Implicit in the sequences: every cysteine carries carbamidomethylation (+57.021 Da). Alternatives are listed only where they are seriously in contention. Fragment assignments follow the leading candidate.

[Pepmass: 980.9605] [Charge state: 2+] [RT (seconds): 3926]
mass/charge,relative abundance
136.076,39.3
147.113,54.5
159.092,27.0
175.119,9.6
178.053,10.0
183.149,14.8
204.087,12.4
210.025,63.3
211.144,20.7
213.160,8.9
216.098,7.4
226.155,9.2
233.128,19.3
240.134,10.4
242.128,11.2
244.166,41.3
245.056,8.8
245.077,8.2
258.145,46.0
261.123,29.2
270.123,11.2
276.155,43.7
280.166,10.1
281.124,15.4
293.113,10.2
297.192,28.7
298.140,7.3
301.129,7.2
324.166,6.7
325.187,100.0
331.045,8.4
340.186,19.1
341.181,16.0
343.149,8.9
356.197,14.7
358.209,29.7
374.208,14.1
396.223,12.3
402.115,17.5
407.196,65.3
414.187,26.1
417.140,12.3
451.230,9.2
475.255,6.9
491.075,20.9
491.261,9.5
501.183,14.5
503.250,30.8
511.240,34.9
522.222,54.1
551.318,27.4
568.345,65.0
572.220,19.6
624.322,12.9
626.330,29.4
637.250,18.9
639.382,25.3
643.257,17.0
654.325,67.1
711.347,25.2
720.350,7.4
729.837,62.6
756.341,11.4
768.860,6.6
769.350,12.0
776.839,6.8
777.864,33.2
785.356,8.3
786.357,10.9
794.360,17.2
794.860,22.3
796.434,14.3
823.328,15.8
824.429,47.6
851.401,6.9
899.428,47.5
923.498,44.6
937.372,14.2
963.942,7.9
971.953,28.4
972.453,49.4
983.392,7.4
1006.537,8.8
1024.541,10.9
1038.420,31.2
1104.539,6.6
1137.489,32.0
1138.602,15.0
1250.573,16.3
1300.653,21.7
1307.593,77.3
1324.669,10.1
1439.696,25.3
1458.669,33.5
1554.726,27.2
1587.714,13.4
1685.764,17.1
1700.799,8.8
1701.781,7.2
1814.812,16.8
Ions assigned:
147.113: y1 +K
276.155: y2 +E
407.196: y3 +M
522.222: y4 +D
1458.669: y12
729.837: y12++
1587.714: y13 +E
794.360: y13++
1700.799: y14 +I
899.428: y15++ +P
261.123: b2 +YP
374.208: b3 +I
503.250: b4 +E
1439.696: b12
720.350: b12++
1554.726: b13 +D
777.864: b13++
1685.764: b14 +M
1814.812: b15 +E
258.145: y2-H2O
785.356: y13-H2O++
356.197: b3-H2O
711.347: b12-H2O++
768.860: b13-H2O++
769.350: b13-NH3++
233.128: a2
475.255: a4
971.953: prec-H2O++
972.453: prec-NH3++
340.186: internal PIE
136.076: Y immonium
159.092: W immonium
794.860: y13++ isotope
Suggested sequence: YPIEHGIVTNWEDMEK
Est. probability: 45%
Alternatives: YPIEHGIVTNWDEMEK, 30%; other, 25%
Precursor neutral mass: 1959.906 Da

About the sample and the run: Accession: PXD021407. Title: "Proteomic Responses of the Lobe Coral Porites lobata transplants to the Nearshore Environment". Sample from Porites lobata. Conditions of this sample: material: coral fragment; extract: host S9 post-mitochondrial protein fraction, tryptic digest. Proteins were digested with trypsin. Instrument used: Q Exactive. Fragmentation used: HCD.